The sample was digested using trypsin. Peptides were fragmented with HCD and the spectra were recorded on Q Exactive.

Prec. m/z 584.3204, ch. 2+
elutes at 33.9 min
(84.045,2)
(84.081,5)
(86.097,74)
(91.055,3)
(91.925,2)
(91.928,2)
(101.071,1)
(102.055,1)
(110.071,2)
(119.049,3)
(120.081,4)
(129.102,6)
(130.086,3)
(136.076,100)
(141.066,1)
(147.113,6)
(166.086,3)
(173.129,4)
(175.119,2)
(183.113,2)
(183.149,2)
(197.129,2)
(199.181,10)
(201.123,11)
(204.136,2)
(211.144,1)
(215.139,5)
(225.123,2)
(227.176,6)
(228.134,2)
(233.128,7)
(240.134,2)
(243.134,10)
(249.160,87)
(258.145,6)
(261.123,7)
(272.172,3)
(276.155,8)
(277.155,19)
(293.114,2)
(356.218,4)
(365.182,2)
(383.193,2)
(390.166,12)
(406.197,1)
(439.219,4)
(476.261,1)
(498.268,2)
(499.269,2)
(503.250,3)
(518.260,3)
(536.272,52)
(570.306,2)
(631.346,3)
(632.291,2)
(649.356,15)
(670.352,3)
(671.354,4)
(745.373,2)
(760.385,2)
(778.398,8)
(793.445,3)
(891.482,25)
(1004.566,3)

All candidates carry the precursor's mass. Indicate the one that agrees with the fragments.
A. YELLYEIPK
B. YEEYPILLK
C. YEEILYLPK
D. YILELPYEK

Option D: YILELPYEK. The b and y ion matches total 5 for A, 3 for B, 3 for C and 9 for D.

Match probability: 99%
Ions assigned: 84.05 -> Imm-E-H2O, 84.08 -> Imm-K-NH3, 86.10 -> Imm-L/I, 102.06 -> Imm-E, 129.10 -> y1-H2O+, 130.09 -> y1-NH3+, 136.08 -> Imm-Y, 147.11 -> y1+, 183.15 -> internal-LP-CO, 199.18 -> internal-IL-CO, 211.14 -> internal-LP, 215.14 -> internal-LE-CO, 225.12 -> internal-LE-H2O, 227.18 -> internal-IL, 233.13 -> internal-PY-CO, 243.13 -> internal-LE, 249.16 -> a2+, 258.15 -> y2-H2O+, 261.12 -> internal-PY, 276.16 -> y2+, 277.16 -> b2+, 293.11 -> internal-YE, 356.22 -> internal-ILE, 390.17 -> internal-PYE, 439.22 -> y3+, 503.25 -> internal-ELPY, 518.26 -> y4-H2O+, 536.27 -> y4+, 631.35 -> y5-H2O+, 649.36 -> y5+, 760.39 -> y6-H2O+, 778.40 -> y6+, 891.48 -> y7+, 1004.57 -> y8+